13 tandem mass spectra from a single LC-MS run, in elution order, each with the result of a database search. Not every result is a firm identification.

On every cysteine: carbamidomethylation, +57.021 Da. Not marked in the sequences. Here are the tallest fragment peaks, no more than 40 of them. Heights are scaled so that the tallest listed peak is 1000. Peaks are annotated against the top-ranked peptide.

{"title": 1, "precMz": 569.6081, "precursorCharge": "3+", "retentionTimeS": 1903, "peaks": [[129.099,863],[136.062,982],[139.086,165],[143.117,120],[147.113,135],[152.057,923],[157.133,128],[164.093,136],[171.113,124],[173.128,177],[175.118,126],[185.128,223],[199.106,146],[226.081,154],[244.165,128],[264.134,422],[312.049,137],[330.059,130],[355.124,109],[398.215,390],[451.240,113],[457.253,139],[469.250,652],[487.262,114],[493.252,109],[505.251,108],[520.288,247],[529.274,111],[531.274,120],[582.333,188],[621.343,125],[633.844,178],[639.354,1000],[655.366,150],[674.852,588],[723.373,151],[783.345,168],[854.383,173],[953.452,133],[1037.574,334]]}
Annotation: 147.113 is y1 +K, 398.215 is y4 +GGH, 469.250 is y5 +A, 582.333 is y6 +L, 639.354 is y7 +G, 1037.574 is y11
Call: S[Phospho]SSEAKPTSLGLAGGHK
Confidence: 0.40
Also possible: SS[Phospho]SEAKPTSLGLAGGHK - 0.30; SSS[Phospho]EAKPTSLGLAGGHK - 0.20; anything else - 0.10

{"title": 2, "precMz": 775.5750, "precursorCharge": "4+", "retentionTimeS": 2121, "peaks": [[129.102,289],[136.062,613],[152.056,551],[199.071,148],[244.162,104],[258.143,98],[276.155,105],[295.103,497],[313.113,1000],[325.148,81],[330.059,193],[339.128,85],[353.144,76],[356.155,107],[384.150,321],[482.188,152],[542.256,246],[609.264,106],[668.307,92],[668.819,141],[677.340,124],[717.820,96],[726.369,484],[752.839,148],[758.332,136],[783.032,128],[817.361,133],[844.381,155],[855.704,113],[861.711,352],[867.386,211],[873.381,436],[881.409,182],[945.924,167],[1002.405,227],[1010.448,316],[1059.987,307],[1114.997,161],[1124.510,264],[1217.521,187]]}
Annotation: 276.155 is y2 +EK, 542.256 is y4 +HE, 758.332 is y6 +TD, 1002.405 is y8 +ED, 1217.521 is y10 +SK, 609.264 is y10++, 752.839 is y13++ +TSV, 817.361 is y14++ +E, 881.409 is y15++ +K, 945.924 is y16++ +E, 1010.448 is y17++ +E, 1059.987 is y18++ +V, 1124.510 is y19++ +E, 783.032 is y20+++ +V, 199.071 is b2 +[Gln->pyro-Glu]-QS, 313.113 is b3 +N, 384.150 is b4 +A, 129.102 is y1-H2O, 258.143 is y2-H2O, 295.103 is b3-H2O, 356.155 is a4
Call: [Gln->pyro-Glu]-QSNASS[Phospho]DVEVEEKETSVSKEDTDHEEK
Confidence: 0.70
Also possible: [Gln->pyro-Glu]-QSNAS[Phospho]SDVEVEEKETSVSKEDTDHEEK - 0.30

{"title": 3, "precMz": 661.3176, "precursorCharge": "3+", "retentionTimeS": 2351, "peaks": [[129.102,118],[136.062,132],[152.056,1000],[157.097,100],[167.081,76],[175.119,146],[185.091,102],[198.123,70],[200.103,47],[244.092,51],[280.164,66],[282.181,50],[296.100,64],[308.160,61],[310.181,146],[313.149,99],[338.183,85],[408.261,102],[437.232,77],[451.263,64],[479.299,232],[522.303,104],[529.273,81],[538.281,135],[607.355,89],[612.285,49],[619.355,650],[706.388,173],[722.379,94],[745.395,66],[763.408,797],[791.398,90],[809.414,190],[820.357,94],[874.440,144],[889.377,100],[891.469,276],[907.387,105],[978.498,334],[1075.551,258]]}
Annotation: 175.119 is y1 +R, 338.183 is y2 +Y, 451.263 is y3 +L, 522.303 is y4 +A, 619.355 is y5 +P, 310.181 is y5++, 706.388 is y6 +S, 763.408 is y7 +G, 891.469 is y8 +Q, 978.498 is y9 +S, 1075.551 is y10 +P, 538.281 is y10++, 296.100 is b2 +KS[Phospho], 820.357 is b7, 907.387 is b8 +S, 745.395 is y7-H2O, 874.440 is y8-NH3, 437.232 is y8-H2O++, 529.273 is y10-H2O++, 198.123 is b2-H3PO4, 408.261 is b4-H3PO4, 479.299 is b5-H3PO4, 607.355 is b6-H3PO4, 722.379 is b7-H3PO4, 809.414 is b8-H3PO4, 889.377 is b8-H2O, 157.097 is internal SP-CO, 167.081 is internal SP-H2O, 185.091 is internal SP, 200.103 is internal AQ, 244.092 is internal QD, 282.181 is internal PLA, 313.149 is internal PSQ
Call: KS[Phospho]PLAQDSPSQGSPALYR
Confidence: 0.99
Also possible: none close
Molecular formula: C82H133N24O31P
Calculated mass: 1980.9306 Da
Explained intensity: 77%
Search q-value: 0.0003

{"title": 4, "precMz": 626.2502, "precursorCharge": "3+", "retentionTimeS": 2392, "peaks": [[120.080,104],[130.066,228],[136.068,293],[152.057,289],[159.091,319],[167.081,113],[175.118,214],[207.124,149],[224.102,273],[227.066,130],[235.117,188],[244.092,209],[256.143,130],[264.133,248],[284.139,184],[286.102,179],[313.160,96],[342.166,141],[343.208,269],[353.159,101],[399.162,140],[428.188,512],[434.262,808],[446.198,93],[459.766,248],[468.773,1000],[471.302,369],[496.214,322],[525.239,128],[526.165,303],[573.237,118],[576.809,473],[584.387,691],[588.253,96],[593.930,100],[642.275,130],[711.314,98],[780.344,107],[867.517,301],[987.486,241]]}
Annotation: 399.162 is y3 +HEN, 496.214 is y4 +P, 780.344 is y6 +HF, 526.165 is b4, 244.092 is y2-H2O, 313.160 is b3-H3PO4, 428.188 is b4-H3PO4, 525.239 is b5-H3PO4, 711.314 is b6-H3PO4, 642.275 is b11-H3PO4++, 120.080 is imm F, 159.091 is imm W
Call: RSS[Phospho]DPWSNSHFPHEN
Confidence: 0.60
Also possible: RS[Phospho]SDPWSNSHFPHEN - 0.40

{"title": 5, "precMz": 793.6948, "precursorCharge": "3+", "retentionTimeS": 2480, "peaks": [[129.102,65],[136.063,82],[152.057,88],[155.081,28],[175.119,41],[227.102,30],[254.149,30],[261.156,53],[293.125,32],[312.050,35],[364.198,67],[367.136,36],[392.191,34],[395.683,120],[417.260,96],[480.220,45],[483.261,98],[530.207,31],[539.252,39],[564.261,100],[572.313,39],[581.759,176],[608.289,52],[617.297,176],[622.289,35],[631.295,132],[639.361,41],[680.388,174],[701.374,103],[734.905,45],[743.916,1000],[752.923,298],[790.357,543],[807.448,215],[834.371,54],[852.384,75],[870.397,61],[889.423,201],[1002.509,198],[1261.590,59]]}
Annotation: 261.156 is y2 +NK, 564.261 is y5 +SSE, 790.357 is y7 +PE, 395.683 is y7++, 889.423 is y8 +V, 1002.509 is y9 +I, 367.136 is b3 +NDH, 480.220 is b4 +L, 870.397 is b8, 129.102 is y1-H2O, 852.384 is b8-H2O, 254.149 is internal PGV, 530.207 is internal PESSE
Call: NDHLTSTTSS[Phospho]PGVIVPESSENK
Confidence: 0.75
Also possible: NDHLTSTTS[Phospho]SPGVIVPESSENK - 0.10; anything else - 0.15

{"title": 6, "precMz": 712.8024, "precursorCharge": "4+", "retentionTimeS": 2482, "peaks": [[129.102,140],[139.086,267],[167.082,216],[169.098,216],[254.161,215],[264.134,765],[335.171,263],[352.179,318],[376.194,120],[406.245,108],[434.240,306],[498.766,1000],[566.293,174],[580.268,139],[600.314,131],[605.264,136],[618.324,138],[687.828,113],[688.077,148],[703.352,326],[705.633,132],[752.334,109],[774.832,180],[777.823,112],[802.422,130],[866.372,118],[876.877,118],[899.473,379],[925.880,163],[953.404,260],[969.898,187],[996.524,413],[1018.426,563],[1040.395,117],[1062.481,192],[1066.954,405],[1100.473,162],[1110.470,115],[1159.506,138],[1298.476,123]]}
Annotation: 376.194 is y3 +NSR, 605.264 is y5 +ND, 752.334 is y6 +F, 866.372 is y7 +N, 953.404 is y8 +S, 1100.473 is y9 +F, 774.832 is y13++, 969.898 is y17++, 1018.426 is y18++ +P, 1066.954 is y19++ +P, 1110.470 is y20++ +S, 167.082 is b2-H3PO4, 264.134 is b3-H3PO4, 335.171 is b4-H3PO4, 434.240 is b5-H3PO4, 618.324 is b7-H3PO4, 169.098 is internal PA
Call: S[Phospho]PPAVPSPPSSTDHSSHFSNFNDNSR
Confidence: 0.99
Also possible: none close
Molecular formula: C117H171N36O46P
Calculated mass: 2847.1886 Da
Explained intensity: 46%
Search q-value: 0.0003

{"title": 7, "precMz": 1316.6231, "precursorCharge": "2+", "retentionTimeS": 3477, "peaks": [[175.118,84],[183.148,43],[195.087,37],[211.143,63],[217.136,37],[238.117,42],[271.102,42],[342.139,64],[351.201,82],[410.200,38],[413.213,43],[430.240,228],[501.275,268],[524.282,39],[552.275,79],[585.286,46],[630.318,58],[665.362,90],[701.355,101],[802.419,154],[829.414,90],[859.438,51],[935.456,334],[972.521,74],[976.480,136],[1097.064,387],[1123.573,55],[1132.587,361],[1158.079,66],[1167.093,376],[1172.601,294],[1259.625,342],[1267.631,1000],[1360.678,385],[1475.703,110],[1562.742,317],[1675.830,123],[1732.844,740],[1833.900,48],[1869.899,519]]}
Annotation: 175.118 is y1 +R, 430.240 is y4 +PSA, 501.275 is y5 +A, 630.318 is y6 +E, 701.355 is y7 +A, 829.414 is y8 +Q, 976.480 is y9 +F, 1172.601 is y11 +PV, 1259.625 is y12 +S, 1360.678 is y13 +T, 1475.703 is y14 +D, 1562.742 is y15 +S, 1675.830 is y16 +L, 1732.844 is y17 +G, 1869.899 is y18 +H, 935.456 is y18++, 1097.064 is y21++ +PLI, 1132.587 is y22++ +A, 413.213 is y4-NH3, 1123.573 is y22-H2O++, 1167.093 is y23-H3PO4++, 271.102 is b3-H3PO4, 342.139 is b4-H3PO4, 552.275 is b6-H3PO4, 665.362 is b7-H3PO4, 802.419 is b8-H3PO4, 859.438 is b9-H3PO4, 972.521 is b10-H3PO4, 1833.900 is b18-H3PO4, 1267.631 is precursor-H3PO4++, 183.148 is internal PL-CO, 195.087 is internal HG, 211.143 is internal PL
Call: SNS[Phospho]APLIHGLSDTSPVFQAEAPSAR
Confidence: 0.80
Also possible: S[Phospho]NSAPLIHGLSDTSPVFQAEAPSAR - 0.15

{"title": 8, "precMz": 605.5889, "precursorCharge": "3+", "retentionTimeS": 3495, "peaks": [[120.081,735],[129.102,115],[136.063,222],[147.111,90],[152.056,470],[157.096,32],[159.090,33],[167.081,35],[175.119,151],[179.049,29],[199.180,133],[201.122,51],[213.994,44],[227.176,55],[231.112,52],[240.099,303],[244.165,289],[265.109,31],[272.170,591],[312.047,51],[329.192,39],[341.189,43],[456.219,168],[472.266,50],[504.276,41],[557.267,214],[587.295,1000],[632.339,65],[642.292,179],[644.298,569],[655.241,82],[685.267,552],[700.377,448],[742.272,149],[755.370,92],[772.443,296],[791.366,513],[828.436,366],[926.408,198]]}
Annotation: 175.119 is y1 +R, 272.170 is y2 +P, 655.241 is y5 +TDS[Phospho], 742.272 is y6 +S, 685.267 is b5, 926.408 is b7 +LQ, 341.189 is y3-H3PO4, 456.219 is y4-H3PO4, 557.267 is y5-H3PO4, 644.298 is y6-H3PO4, 791.366 is y7-H3PO4, 472.266 is b4-H3PO4, 587.295 is b5-H3PO4, 700.377 is b6-H3PO4, 828.436 is b7-H3PO4, 120.081 is imm F
Call: S[Phospho]RVFDLQFSTDS[Phospho]PR
Confidence: 0.99
Also possible: none close
Molecular formula: C72H113N21O30P2
Calculated mass: 1813.7437 Da
Explained intensity: 68%

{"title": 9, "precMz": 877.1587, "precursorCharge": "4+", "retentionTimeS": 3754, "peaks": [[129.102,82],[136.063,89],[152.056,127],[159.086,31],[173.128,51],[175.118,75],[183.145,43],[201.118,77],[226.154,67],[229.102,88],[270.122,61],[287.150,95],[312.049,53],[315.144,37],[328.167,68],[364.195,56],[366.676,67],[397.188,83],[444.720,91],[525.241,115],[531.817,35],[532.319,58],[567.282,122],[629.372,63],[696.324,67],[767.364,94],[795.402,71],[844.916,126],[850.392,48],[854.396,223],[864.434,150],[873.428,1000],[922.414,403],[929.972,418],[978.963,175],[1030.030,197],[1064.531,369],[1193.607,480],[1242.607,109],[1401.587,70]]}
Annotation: 175.118 is y1 +R, 567.282 is y5, 696.324 is y6 +E, 767.364 is y7 +A, 854.396 is y8 +S, 1064.531 is y10 +PL, 850.392 is y16++, 922.414 is y18++ +GS, 978.963 is y19++ +L, 1242.607 is y24++, 315.144 is b2 +QW, 844.916 is y17-H3PO4++, 873.428 is y18-H3PO4++, 929.972 is y19-H3PO4++, 1030.030 is y21-H3PO4++, 1193.607 is y24-H3PO4++, 397.188 is b3-NH3, 525.241 is b4-H2O, 287.150 is a2, 226.154 is internal PK, 229.102 is internal PM, 328.167 is internal PMV
Call: QWVESS[Phospho]PKPMVSLLGSGRPTGS[Phospho]PLSAEFSGTR
Confidence: 0.60
Also possible: QWVES[Phospho]SPKPMVSLLGSGRPTGS[Phospho]PLSAEFSGTR - 0.15; QWVESS[Phospho]PKPMVSLLGSGRPT[Phospho]GSPLSAEFSGTR - 0.05; anything else - 0.20

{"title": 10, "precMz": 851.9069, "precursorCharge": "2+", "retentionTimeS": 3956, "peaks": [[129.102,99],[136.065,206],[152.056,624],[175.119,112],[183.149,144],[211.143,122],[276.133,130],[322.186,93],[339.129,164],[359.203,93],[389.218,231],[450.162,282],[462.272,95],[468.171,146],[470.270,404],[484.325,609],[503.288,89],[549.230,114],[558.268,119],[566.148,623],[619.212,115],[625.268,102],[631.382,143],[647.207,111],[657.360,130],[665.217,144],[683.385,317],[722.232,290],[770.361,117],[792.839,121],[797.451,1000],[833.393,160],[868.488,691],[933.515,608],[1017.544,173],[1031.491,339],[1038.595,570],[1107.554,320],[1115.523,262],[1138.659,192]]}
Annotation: 175.119 is y1 +R, 484.325 is y4 +PVL, 797.451 is y7 +PTD, 868.488 is y8 +A, 1038.595 is y10 +GL, 566.148 is b5, 665.217 is b6 +V, 722.232 is b7 +G, 339.129 is b4-H3PO4, 468.171 is b5-H3PO4, 647.207 is b6-H2O
Call: [Gln->pyro-Glu]-QTS[Phospho]GEVGLAPTDPVLR
Confidence: 0.50
Also possible: [Gln->pyro-Glu]-QT[Phospho]SGEVGLAPTDPVLR - 0.45

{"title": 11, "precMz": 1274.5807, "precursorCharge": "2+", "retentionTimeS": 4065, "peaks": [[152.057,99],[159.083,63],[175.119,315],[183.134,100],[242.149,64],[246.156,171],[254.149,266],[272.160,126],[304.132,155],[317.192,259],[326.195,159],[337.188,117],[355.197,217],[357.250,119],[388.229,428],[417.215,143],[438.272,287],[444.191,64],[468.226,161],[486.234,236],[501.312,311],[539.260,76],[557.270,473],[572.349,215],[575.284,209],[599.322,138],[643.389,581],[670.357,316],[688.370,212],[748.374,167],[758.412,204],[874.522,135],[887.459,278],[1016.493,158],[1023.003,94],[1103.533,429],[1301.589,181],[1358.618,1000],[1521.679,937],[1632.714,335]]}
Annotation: 175.119 is y1 +R, 246.156 is y2 +A, 317.192 is y3 +A, 388.229 is y4 +A, 501.312 is y5 +L, 572.349 is y6 +A, 643.389 is y7 +A, 758.412 is y8 +D, 887.459 is y9 +E, 1016.493 is y10 +E, 1103.533 is y11 +S, 272.160 is b3 +LSA, 688.370 is b7, 1301.589 is y13-H3PO4, 1358.618 is y14-H3PO4, 1521.679 is y15-H3PO4, 254.149 is b3-H2O, 599.322 is b6-H2O, 670.357 is b7-H2O, 242.149 is internal LQ, 304.132 is internal TMA, 417.215 is internal AITM
Call: LSAITMALQYGS[Phospho]ESEEDAALAAAR
Confidence: 0.95
Also possible: none close
Molecular formula: C104H171N28O42PS
Calculated mass: 2547.1564 Da
Explained intensity: 69%

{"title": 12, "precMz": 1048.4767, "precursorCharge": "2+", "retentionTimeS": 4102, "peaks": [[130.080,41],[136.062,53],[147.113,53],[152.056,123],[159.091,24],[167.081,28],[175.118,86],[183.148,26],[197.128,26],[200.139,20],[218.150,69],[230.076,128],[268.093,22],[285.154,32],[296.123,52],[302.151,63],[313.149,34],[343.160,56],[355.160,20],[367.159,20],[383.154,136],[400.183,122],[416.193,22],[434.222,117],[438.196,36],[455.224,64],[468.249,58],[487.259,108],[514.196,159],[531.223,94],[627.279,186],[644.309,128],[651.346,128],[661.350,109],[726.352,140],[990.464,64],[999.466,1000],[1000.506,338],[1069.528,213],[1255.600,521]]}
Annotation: 147.113 is y1 +K, 218.150 is y2 +A, 434.222 is y4 +SE, 661.350 is y6 +NL, 1000.506 is y9 +PNQ, 230.076 is b2 +DN, 343.160 is b3 +L, 400.183 is b4 +G, 531.223 is b5 +M, 644.309 is b6 +L, 200.139 is y2-H2O, 1069.528 is y10-H3PO4, 1255.600 is y11-H3PO4, 383.154 is b4-NH3, 514.196 is b5-NH3, 627.279 is b6-NH3, 726.352 is b7-NH3, 285.154 is internal NLG, 302.151 is internal LGM, 416.193 is internal NLGM, 159.091 is imm W
Call: DNLGMLVWS[Phospho]PNQNLSEAK
Confidence: 0.98
Also possible: none close
Molecular formula: C87H139N24O32PS
Calculated mass: 2094.9446 Da
Explained intensity: 58%
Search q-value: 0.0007

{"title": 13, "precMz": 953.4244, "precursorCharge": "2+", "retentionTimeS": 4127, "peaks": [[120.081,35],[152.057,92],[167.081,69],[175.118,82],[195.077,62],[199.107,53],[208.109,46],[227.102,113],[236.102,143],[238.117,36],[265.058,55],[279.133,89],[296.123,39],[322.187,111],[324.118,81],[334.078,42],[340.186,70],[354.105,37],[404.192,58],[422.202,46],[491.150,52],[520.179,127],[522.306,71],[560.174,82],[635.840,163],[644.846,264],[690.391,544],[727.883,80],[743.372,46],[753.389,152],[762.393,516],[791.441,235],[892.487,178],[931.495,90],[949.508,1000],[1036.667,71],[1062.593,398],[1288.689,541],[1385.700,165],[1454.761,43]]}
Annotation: 175.118 is y1 +R, 322.187 is y2 +F, 522.306 is y4 +SI, 690.391 is y6 +PA, 791.441 is y7 +T, 892.487 is y8 +T, 949.508 is y9 +G, 1062.593 is y10 +L, 1288.689 is y12 +PE, 644.846 is y12++, 354.105 is b3 +VSS[Phospho], 931.495 is y9-H2O, 635.840 is y12-H2O++, 1454.761 is y14-H3PO4, 727.883 is y14-H3PO4++, 520.179 is b5-H3PO4, 199.107 is internal TP, 227.102 is internal PE, 265.058 is internal S[Phospho]P, 340.186 is internal PEL, 491.150 is internal PS[Phospho]PE, 120.081 is imm F
Call: VSS[Phospho]PS[Phospho]PELGTTPASIFR
Confidence: 0.70
Also possible: VS[Phospho]SPS[Phospho]PELGTTPASIFR - 0.25

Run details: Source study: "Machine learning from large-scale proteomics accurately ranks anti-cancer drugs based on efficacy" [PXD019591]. Organism: Homo sapiens. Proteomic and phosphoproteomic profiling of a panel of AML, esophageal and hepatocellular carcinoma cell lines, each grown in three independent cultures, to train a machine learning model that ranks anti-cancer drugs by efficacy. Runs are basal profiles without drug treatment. Experimental condition: material: cancer cell line. Digest: trypsin. Source instrument: Q Exactive Plus.